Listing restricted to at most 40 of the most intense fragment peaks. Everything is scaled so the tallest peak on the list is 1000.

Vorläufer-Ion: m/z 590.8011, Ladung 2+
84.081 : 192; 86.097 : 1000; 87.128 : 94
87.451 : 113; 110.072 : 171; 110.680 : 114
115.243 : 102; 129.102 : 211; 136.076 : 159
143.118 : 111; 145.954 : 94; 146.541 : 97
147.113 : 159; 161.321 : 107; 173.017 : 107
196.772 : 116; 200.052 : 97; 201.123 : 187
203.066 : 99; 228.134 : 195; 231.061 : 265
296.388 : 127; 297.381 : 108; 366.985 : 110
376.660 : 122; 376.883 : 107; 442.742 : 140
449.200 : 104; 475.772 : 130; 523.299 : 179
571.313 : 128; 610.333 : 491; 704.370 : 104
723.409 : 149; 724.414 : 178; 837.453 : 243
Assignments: K-NH3 immonium (84.081); L/I immonium (86.097); y(1)-H2O (129.102); Y immonium (136.076); y(1) (147.113); int LS (201.123); a(2) (203.066); int LN (228.134); b(2) (231.061); y(8)(2+) (475.772); y(4) (523.299); y(5) (610.333); y(6) (723.409); y(7) (837.453)
What it could be: {"DDLNLSGYRK": "99%"}
Modifications: none; Calculated mass: 1179.5884 Da; Mass error: -0.6 ppm; Explained intensity: 59%; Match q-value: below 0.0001; Source protein: Twinfilin-1 (twf1a, A0A8C4GWN9); Species: Dicentrarchus labrax; Residues whose order the peaks leave open: G7-R9

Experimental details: The sample originates from Dicentrarchus labrax. Conditions of this sample: material: liver; time: 85 days of feeding. The sample was digested using trypsin. Data acquired on Q Exactive.